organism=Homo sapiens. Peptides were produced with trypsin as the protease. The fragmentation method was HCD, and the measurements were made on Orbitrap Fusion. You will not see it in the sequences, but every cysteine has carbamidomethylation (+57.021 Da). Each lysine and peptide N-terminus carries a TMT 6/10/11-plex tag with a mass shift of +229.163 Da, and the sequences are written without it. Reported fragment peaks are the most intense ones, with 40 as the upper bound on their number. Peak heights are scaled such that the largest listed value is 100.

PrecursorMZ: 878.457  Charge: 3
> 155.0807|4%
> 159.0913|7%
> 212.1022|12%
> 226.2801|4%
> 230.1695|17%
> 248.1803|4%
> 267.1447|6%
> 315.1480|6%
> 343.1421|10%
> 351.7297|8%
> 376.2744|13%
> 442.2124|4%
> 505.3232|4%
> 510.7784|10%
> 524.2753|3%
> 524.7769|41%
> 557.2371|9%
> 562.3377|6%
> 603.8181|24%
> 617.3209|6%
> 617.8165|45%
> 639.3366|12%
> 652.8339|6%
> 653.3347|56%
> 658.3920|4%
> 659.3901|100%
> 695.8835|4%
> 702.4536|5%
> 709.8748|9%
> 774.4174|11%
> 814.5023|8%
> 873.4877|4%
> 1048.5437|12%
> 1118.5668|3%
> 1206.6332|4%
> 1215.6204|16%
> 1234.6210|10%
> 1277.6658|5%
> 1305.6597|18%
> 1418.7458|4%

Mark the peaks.
y1 at 376.2744; y3 at 562.3377; y4 at 659.3901; y5 at 774.4174; y6 at 873.4877; y9 at 1118.5668; y10 at 1215.6204; b2 at 702.4536; b2^2+ at 351.7297; b5 at 1048.5437; b5^2+ at 524.7769; b6 at 1234.6210; b6^2+ at 617.8165; b7 at 1305.6597; b7^2+ at 653.3347; b8 at 1418.7458; b8^2+ at 709.8748; a6 at 1206.6332; a7 at 1277.6658; int PG at 155.0807; int PGG at 212.1022; int PGGM at 343.1421; int PGGMV at 442.2124; int PGGMVD at 557.2371; W immonium at 159.0913; cleaved tag at 230.1695

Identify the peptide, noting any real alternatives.
KDCGEWAIPGGMVDPGEK (99%)